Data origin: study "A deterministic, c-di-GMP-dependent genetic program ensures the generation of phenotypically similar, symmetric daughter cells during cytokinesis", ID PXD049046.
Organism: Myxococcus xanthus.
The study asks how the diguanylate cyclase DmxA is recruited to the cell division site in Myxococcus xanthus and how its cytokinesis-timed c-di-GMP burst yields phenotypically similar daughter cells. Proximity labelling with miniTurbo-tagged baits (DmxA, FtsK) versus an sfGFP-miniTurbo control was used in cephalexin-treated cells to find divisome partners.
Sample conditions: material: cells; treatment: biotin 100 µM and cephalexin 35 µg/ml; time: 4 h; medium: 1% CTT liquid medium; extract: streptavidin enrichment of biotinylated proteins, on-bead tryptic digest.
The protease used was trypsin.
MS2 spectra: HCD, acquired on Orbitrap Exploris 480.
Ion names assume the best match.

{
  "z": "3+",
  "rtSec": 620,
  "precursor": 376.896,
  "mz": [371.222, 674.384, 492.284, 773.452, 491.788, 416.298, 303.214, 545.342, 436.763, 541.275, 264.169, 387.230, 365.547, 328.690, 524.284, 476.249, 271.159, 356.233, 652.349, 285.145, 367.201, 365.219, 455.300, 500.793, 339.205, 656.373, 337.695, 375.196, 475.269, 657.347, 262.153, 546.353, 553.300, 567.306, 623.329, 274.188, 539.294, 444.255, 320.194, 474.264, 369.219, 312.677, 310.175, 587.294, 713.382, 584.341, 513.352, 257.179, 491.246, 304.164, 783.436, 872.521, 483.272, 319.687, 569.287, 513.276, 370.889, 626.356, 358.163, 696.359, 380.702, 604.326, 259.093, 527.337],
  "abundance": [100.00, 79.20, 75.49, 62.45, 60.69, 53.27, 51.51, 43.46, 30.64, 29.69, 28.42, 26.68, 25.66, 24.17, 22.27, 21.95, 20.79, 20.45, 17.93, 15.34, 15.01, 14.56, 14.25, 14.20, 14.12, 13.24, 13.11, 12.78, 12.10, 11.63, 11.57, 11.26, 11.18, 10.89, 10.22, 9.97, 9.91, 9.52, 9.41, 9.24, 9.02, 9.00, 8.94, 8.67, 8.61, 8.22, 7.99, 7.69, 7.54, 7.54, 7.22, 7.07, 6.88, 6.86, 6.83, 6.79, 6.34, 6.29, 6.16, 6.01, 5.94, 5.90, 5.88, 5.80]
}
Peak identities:
m/z 303.214: y2 +KR
m/z 416.298: y3 +L
m/z 545.342: y4 +E
m/z 674.384: y5 +E
m/z 337.695: y5²⁺
m/z 773.452: y6 +V
m/z 387.230: y6²⁺
m/z 872.521: y7 +V
m/z 436.763: y7²⁺
m/z 500.793: y8²⁺ +Q
m/z 356.233: b3 +KQV
m/z 455.300: b4 +V
m/z 584.341: b5 +E
m/z 713.382: b6 +E
m/z 264.169: y4-H2O²⁺
m/z 656.373: y5-H2O
m/z 328.690: y5-H2O²⁺
m/z 491.788: y8-H2O²⁺
m/z 492.284: y8-NH3²⁺
m/z 339.205: b3-NH3
m/z 696.359: b6-NH3
m/z 370.889: precursor-H2O³⁺
m/z 371.222: precursor-NH3³⁺
m/z 259.093: internal-EE
m/z 358.163: internal-VEE
Top candidate: KQVVEELKR (0.99)
Bond coverage: 7 of 8
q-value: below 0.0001
Order taken from the database: K8-R9